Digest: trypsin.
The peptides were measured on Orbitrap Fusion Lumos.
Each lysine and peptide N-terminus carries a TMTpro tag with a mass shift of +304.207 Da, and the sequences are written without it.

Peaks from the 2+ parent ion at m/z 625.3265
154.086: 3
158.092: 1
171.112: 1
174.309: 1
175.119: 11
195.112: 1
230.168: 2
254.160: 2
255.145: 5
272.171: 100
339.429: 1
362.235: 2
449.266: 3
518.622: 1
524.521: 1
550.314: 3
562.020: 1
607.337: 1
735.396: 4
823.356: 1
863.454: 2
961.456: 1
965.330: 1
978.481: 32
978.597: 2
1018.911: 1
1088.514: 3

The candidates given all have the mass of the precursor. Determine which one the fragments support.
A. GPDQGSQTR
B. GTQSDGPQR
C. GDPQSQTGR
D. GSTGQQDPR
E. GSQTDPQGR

Final answer: D, GSTGQQDPR. Matches (b and y ions) = 2 for A, 2 for B, 2 for C, 9 for D and 3 for E.

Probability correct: 99%
Fragment assignments: 158.092 -> y1-NH3+; 175.119 -> y1+; 254.160 -> y2-H2O+; 255.145 -> y2-NH3+; 272.171 -> y2+; 362.235 -> b1+; 449.266 -> b2+; 550.314 -> b3+; 607.337 -> b4+; 735.396 -> b5+; 863.454 -> b6+; 961.456 -> b7-NH3+; 978.481 -> b7+